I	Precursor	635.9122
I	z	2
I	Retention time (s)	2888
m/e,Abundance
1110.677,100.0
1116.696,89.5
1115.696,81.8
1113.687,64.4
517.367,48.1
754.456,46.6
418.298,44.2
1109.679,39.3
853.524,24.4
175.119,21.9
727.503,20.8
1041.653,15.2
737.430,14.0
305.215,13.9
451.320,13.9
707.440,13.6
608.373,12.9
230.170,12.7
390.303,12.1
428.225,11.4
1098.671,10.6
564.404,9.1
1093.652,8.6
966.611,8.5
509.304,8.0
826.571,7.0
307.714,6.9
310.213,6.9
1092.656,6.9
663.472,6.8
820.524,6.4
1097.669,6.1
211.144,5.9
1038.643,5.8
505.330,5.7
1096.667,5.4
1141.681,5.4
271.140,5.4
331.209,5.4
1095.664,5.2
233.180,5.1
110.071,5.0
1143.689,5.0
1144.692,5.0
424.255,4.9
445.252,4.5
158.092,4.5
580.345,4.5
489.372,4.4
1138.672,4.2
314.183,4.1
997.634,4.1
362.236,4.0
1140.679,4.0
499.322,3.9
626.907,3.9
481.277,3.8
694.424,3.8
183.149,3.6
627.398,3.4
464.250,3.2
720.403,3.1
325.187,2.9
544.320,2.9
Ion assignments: y1-NH3 = 158.092, y1 = 175.119, internal VNG = 271.140, whole tag = 305.215, internal VPL = 310.213, y3-NH3 = 314.183, y3 = 331.209, a1 = 390.303, b1 = 418.298, internal PLVN = 424.255, y4-NH3 = 428.225, y4 = 445.252, internal PLVNG = 481.277, a2 = 489.372, b2 = 517.367, y5 = 544.320, internal PLVNGV = 580.345, parent-H2O^2+ = 626.907, parent-NH3^2+ = 627.398, b4 = 727.503, y7-NH3 = 737.430, y7 = 754.456, b5 = 826.571, y8 = 853.524, b7 = 997.634
Peptide matches:
#1 (tmtpro)-LVPLVNGVR - 99%
PTMs: a TMTpro tag on the N-terminus | Formula: C52[13C]7H104N14[15N]2O14 | Calculated monoisotopic mass: 1269.8093 Da | Error: +0.4 ppm | Bonds covered: 7 of 8 | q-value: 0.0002 | Protein match: Monofunctional C1-tetrahydrofolate synthase, mitochondrial (Mthfd1l, Q3V3R1) | Protein positions: 521-529 | Observed mass: 1269.810 Da | Order not fixed by the main ion series: P3-L4

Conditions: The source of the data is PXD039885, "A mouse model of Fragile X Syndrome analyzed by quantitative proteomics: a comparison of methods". Sample species: Mus musculus. Cleavage enzyme: trypsin. Instrument = Orbitrap Eclipse; fragmentation = HCD.